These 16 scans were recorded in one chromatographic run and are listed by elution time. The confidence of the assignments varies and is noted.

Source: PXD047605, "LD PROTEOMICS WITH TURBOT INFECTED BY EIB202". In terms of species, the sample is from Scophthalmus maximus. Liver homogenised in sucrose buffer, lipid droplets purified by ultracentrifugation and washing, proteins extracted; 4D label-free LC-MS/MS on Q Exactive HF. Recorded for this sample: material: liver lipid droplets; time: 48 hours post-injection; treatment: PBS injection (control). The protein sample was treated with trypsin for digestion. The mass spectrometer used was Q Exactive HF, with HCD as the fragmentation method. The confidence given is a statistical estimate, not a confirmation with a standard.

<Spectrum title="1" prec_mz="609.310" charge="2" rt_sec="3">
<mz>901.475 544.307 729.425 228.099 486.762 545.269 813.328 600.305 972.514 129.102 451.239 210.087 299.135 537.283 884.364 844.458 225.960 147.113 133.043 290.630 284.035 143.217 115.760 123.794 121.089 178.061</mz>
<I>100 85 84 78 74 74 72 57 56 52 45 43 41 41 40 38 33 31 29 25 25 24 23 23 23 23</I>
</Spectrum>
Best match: GSTAGDGKPAASAK (0.99)
Bonds covered: 7 of 13; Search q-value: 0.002; Measured neutral mass: 1216.605 Da
Fragment matches:
ion	m/z
y1-H2O	129.102
y1	147.113
b3-H2O	228.099
b4-H2O	299.135
y10 2+	451.239
y11 2+	486.762
y12 2+	537.283
y6	544.307
prec-H2O 2+	600.305
y8	729.425
y9	844.458
y10	901.475
y11	972.514

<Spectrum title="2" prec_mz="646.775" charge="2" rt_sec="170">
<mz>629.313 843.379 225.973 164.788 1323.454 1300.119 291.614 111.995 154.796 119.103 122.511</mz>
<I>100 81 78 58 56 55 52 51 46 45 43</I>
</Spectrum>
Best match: not identified
Measured neutral mass: 1291.535 Da

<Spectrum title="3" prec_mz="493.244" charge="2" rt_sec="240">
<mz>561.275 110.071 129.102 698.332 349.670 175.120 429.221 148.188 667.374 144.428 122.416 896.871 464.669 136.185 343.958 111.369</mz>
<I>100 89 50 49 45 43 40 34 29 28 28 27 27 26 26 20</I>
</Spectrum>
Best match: unidentified
Measured neutral mass: 984.473 Da

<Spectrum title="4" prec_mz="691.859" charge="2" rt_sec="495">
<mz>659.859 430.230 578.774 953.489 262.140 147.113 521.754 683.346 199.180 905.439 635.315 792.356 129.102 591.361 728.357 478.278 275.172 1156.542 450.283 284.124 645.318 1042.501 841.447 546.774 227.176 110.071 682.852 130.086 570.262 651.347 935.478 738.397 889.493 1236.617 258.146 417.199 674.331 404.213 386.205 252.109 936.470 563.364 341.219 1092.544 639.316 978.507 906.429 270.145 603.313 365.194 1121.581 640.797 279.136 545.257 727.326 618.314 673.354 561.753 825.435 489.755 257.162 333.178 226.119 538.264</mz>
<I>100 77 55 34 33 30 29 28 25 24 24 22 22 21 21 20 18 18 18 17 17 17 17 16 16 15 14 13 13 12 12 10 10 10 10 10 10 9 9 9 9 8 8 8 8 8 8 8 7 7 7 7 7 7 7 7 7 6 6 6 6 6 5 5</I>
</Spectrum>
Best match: unknown
Measured neutral mass: 1381.703 Da

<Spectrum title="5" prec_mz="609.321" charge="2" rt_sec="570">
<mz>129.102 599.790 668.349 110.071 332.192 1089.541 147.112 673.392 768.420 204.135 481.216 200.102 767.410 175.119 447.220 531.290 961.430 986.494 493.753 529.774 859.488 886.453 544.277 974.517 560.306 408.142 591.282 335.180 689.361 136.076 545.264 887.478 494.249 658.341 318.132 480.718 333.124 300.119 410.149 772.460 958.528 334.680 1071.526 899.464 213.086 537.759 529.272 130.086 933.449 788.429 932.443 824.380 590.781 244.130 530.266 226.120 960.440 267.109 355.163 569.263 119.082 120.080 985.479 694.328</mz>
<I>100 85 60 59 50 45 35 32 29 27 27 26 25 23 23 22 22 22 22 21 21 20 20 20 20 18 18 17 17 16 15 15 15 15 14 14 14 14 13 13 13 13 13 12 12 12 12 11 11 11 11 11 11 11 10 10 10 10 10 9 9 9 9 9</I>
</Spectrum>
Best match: not identified
Measured neutral mass: 1216.627 Da

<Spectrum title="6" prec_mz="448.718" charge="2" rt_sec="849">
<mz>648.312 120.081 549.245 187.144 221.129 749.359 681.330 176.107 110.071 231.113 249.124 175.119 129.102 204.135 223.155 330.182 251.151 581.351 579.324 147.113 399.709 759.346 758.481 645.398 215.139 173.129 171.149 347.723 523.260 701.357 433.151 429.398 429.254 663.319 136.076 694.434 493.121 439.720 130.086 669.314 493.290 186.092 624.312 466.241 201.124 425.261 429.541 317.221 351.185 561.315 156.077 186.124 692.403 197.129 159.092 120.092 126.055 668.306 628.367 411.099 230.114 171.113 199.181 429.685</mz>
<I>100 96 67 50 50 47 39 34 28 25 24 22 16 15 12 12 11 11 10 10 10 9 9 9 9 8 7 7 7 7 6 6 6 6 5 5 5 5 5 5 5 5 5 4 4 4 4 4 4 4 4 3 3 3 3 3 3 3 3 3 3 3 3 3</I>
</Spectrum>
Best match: FTVVC[Carbamidomethyl]DR (0.70)
Measured neutral mass: 895.421 Da
Fragment matches:
ion	m/z
imm F	120.081
internal-TV-CO	173.129
y1	175.119
internal-TV	201.124
a2	221.129
b2-H2O	231.113
b2	249.124
b3-H2O	330.182
y3-NH3	433.151
y4	549.245
y5	648.312
y6	749.359
Apparently also in the isolation window: HLQSLLGK [z=2] - y1 147.113, y2 204.135, b2 251.151, b4 466.241, b5 579.324, b6 692.403, y7 758.481

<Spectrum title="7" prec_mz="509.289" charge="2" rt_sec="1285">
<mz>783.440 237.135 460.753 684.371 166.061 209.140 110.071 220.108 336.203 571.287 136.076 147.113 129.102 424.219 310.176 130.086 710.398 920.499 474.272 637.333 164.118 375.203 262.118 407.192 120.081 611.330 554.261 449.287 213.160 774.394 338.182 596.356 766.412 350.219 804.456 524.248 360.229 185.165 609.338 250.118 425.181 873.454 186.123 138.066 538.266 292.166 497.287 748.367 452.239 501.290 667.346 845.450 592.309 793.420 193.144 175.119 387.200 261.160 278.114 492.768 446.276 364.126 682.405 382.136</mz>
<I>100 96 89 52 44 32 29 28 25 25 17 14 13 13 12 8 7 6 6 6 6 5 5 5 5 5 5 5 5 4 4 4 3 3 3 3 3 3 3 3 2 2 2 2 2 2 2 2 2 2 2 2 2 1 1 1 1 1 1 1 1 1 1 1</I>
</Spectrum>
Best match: no confident match
Measured neutral mass: 1016.563 Da
Several fragments fit a peptide of similar m/z: VHVIFNYK [z=2] - y1 147.113, b2 237.135, y2 310.176, b3 336.203, y3 424.219, b4 449.287, y4 571.287, b5 596.356, y5 684.371, b6 710.398, y6 783.440, y7 920.499

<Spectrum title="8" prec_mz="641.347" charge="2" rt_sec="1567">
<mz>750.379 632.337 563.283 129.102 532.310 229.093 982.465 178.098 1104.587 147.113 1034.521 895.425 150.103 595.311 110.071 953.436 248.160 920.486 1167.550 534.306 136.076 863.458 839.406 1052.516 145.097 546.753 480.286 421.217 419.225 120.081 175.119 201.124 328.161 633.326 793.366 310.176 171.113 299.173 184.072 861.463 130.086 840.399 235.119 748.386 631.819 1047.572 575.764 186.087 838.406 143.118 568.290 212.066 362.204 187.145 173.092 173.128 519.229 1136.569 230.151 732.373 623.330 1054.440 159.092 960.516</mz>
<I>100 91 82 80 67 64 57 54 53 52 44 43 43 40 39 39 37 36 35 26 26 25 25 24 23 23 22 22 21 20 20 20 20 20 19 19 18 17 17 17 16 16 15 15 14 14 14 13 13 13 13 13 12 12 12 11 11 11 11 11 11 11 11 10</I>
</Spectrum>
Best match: not identified
Measured neutral mass: 1280.679 Da

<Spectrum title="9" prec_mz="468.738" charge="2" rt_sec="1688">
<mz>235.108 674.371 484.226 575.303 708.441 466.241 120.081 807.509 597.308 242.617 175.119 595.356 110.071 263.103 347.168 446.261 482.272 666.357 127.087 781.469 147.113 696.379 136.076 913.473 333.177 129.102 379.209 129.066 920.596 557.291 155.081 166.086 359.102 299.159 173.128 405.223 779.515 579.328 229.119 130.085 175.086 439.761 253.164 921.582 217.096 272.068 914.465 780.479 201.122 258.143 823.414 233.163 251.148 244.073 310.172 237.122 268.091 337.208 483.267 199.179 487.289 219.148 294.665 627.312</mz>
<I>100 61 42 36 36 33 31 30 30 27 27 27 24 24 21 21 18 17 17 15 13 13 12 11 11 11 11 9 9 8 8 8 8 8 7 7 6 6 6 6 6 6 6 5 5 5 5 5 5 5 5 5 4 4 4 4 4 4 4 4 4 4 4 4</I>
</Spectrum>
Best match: DFVELGEK (0.90)
Bonds covered: 5 of 7; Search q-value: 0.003; Measured neutral mass: 935.461 Da
Fragment matches:
ion	m/z
imm F	120.081
y1-H2O	129.102
y1-NH3	130.085
y1	147.113
a2	235.108
y2-H2O	258.143
b2	263.103
y3	333.177
y4	446.261
y5-H2O	557.291
y5	575.303
y6	674.371
Apparently also in the isolation window: LRPDILVIHGDR [z=3] - y1 175.119, y3 347.168, b4 482.272, y4 484.226, b5 595.356, y5 597.308, y6 696.379, b6 708.441, b7 807.509, b8 920.596

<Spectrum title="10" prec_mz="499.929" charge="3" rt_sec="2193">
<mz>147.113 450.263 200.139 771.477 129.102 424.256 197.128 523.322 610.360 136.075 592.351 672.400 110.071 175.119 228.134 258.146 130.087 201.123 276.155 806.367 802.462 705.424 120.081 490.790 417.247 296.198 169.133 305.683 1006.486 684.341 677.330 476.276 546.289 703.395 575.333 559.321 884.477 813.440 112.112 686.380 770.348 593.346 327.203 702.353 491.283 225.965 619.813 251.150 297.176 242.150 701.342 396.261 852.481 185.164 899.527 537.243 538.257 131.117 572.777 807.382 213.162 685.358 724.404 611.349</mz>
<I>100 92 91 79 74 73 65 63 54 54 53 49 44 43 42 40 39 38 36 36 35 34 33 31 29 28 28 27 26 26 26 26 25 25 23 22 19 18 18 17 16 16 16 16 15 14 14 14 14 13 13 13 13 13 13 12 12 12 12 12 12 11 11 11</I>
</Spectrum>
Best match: LQLHTVEMELER (0.99)
Bonds covered: 8 of 11; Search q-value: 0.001; Measured neutral mass: 1496.765 Da
Fragment matches:
ion	m/z
imm H	110.071
y1	175.119
b2	242.150
b5 2+	297.176
y3	417.247
y4	546.289
b5-H2O	575.333
b5	593.346
y10-H2O 2+	619.813
y5	677.330
y11-NH3 2+	684.341
y6	806.367
y8	1006.486

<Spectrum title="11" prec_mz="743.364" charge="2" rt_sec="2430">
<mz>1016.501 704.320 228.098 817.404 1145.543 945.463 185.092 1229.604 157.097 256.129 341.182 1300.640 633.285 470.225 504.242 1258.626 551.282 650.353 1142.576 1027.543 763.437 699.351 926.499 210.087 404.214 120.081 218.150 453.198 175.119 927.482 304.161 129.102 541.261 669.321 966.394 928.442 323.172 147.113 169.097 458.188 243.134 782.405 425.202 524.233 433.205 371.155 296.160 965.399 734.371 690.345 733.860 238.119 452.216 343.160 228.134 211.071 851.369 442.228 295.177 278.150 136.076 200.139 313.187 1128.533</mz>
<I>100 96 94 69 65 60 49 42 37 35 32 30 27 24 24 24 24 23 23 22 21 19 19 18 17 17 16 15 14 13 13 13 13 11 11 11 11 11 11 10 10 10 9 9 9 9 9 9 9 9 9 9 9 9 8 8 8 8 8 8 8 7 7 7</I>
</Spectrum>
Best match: no confident match
Measured neutral mass: 1484.713 Da
Several fragments fit a peptide of similar m/z: SPASDTYIVFGEAK [z=2] - y1 147.113, b2 185.092, y2 218.150, b3 256.129, b4 343.160, y4 404.214, b5 458.188, y5 551.282, y6 650.353, y7 763.437, y8 926.499, y9 1027.543, y10 1142.576, y11 1229.604, y12 1300.640

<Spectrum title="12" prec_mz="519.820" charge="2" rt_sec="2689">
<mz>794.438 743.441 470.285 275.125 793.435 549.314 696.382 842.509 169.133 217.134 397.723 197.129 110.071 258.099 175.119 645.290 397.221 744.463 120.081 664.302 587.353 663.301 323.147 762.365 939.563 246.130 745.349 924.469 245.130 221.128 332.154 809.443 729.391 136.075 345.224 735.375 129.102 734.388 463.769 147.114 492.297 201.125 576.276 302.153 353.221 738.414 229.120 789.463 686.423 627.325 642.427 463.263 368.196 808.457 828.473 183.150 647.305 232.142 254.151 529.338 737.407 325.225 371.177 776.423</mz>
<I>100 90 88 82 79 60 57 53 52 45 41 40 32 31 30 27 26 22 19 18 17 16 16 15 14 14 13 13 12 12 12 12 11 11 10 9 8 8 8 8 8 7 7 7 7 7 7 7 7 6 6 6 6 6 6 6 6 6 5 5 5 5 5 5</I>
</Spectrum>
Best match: VPVELVGLGR (0.85)
Bonds covered: 6 of 9; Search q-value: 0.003; Measured neutral mass: 1037.625 Da
Fragment matches:
ion	m/z
a2	169.133
y1	175.119
b2	197.129
y2	232.142
y3	345.224
y9 2+	470.285
y7	743.441
y8	842.509
y9	939.563
Apparently also in the isolation window: HHPFGSVPFGFGIR [z=3] - b2 275.125, y5 549.314, b6 663.301, y6 696.382, b7 762.365, y7 793.435

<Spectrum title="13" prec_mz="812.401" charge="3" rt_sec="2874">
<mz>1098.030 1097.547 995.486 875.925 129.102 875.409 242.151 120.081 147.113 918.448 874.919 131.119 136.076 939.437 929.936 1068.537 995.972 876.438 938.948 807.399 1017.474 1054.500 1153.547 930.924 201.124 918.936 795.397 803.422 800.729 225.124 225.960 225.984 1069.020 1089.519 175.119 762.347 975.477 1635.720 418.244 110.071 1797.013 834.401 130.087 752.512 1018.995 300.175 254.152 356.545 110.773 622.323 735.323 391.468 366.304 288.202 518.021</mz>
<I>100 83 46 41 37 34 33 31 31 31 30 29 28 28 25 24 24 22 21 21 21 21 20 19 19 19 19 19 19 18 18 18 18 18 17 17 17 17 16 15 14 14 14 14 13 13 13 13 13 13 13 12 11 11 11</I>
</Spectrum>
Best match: no reliable match
Measured neutral mass: 2434.181 Da

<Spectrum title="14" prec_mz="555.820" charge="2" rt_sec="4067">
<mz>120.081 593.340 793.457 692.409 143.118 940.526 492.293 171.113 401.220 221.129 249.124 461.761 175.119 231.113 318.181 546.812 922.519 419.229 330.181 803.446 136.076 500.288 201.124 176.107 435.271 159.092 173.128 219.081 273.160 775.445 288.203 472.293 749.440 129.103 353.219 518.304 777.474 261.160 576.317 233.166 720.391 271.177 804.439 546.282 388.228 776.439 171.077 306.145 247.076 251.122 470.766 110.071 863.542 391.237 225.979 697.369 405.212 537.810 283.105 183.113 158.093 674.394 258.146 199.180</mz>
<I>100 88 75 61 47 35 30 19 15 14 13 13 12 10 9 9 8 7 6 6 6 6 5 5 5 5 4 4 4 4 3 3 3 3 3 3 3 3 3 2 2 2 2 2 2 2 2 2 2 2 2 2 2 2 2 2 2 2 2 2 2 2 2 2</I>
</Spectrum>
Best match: GLFTVTGFLR (0.99)
Bonds covered: 8 of 9; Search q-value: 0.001; Measured neutral mass: 1109.625 Da
Fragment matches:
ion	m/z
imm F	120.081
a2	143.118
y1-NH3	158.093
b2	171.113
internal-TV-CO	173.128
y1	175.119
internal-TV-H2O	183.113
internal-TV	201.124
internal-FT-CO	221.129
internal-FT-H2O	231.113
internal-LF-CO	233.166
internal-FT	249.124
internal-VTG	258.146
internal-LF	261.160
y2-NH3	271.177
y2	288.203
internal-TGF	306.145
b3	318.181
y7-H2O 2+	388.228
a4	391.237
b4-H2O	401.220
internal-VTGF	405.212
b4	419.229
y3	435.271
y8-H2O 2+	461.761
y8 2+	470.766
y4	492.293
b5-H2O	500.288
prec-H2O 2+	546.812
y5-NH3	576.317
y5	593.340
y6-H2O	674.394
y6	692.409
y7-H2O	775.445
y7	793.457
y8-H2O	922.519
y8	940.526

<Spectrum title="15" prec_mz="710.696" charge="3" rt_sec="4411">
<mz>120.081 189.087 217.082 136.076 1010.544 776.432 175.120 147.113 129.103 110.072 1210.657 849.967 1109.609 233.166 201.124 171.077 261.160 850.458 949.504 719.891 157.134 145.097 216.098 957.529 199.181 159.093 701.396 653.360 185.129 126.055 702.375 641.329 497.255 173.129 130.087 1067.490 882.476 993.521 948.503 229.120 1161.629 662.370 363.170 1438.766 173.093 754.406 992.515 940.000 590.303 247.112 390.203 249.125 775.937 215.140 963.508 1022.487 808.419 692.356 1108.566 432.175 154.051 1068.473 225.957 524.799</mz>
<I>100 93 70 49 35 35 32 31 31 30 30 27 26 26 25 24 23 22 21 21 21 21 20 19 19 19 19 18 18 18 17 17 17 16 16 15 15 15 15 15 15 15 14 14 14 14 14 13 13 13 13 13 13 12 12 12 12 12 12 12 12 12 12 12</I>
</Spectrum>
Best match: no peptide assigned
Measured neutral mass: 2129.066 Da

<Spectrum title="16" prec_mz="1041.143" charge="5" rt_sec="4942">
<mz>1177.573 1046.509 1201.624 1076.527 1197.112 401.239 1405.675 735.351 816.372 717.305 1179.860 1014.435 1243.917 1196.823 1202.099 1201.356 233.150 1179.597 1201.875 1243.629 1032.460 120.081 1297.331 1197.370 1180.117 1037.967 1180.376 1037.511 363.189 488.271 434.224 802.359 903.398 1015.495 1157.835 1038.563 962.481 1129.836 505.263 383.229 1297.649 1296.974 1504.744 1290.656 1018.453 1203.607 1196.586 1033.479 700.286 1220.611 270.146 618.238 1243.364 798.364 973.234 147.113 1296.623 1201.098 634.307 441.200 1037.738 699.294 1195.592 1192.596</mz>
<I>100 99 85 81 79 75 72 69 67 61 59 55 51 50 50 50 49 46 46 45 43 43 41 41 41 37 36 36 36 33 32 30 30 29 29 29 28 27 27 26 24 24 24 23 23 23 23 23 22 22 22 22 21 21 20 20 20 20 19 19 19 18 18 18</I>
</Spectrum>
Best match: no reliable match
Measured neutral mass: 5200.679 Da
Several fragments fit a peptide of similar m/z: NESASEVVSEPLDDFVDLTNNITEAATDK [z=3] - y1 147.113, y3 363.189, y4 434.224, y5 505.263, b6 618.238, y6 634.307, b7 717.305, y7 735.351, b8 816.372, y9 962.481, y10 1076.527, y11 1177.573, y12 1290.656, y13 1405.675, y14 1504.744